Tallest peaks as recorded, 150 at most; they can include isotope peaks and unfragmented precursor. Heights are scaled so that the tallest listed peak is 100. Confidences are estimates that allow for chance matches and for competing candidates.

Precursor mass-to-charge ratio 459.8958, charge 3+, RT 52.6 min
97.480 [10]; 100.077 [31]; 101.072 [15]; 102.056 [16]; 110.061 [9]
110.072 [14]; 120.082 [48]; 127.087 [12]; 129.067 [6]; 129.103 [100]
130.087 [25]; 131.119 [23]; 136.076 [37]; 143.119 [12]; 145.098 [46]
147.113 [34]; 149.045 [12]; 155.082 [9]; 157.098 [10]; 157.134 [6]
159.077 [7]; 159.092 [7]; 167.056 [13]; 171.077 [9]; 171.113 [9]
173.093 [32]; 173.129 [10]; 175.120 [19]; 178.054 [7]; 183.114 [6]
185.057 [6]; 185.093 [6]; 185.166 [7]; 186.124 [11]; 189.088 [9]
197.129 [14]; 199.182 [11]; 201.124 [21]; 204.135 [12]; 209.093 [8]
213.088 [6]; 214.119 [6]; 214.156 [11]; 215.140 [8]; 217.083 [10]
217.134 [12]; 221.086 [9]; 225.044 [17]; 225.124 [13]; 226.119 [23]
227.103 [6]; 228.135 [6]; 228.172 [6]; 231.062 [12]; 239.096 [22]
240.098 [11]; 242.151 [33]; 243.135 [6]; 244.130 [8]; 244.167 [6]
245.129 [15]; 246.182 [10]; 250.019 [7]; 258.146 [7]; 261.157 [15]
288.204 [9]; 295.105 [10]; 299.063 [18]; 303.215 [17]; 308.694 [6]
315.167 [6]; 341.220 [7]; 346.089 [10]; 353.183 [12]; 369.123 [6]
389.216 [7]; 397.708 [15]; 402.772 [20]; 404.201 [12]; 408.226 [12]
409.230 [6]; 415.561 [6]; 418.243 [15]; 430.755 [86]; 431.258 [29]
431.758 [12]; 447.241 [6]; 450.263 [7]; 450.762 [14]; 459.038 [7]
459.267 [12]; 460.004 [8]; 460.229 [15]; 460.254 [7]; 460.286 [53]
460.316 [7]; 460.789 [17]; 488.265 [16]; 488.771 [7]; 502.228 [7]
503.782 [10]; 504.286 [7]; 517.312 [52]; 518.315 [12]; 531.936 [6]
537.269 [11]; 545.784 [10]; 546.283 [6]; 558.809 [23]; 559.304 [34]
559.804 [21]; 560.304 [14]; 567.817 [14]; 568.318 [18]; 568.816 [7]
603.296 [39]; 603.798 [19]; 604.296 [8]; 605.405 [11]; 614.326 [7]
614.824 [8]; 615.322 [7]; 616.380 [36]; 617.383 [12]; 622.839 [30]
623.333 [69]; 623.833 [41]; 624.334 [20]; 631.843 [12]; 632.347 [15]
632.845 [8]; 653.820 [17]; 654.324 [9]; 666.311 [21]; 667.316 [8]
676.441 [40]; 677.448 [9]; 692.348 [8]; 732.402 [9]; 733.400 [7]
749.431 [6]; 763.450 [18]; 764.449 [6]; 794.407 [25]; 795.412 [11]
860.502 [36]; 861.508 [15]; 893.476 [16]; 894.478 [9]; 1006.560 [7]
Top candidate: ATDDDPFVVDRK
Match confidence: very strong, 99%
Modified residues: none
Chemical formula: C59H92N16O22
Theoretical neutral mass: 1376.6572 Da
Precursor error: +6.1 ppm
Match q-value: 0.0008
Residues the ladder does not order: none
Marked peaks: 120.082: imm. F | 129.103: y1-H2O+ | 130.087: y1-NH3+ | 145.098: a2+ | 147.113: y1+ | 155.082: b2-H2O+ | 173.093: b2+ | 303.215: y2+ | 308.694: y5++ | 346.089: DDD internal | 418.243: y3+ | 430.755: y7++ | 431.258: y7++ 13C | 431.758: y7++ 13C2 | 488.265: y8++ | 488.771: y8++ 13C | 517.312: y4+ | 518.315: y4+ 13C | 537.269: y9-NH3++ | 545.784: y9++ | 546.283: y9++ 13C | 603.296: y10++ | 603.798: y10++ 13C | 604.296: y10++ 13C2 | 616.380: y5+ | 617.383: y5+ 13C | 653.820: y11++ | 654.324: y11++ 13C | 763.450: y6+ | 764.449: y6+ 13C | 860.502: y7+ | 861.508: y7+ 13C

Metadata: Peptides were generated by digestion with trypsin. Run on Q Exactive, fragmented with HCD.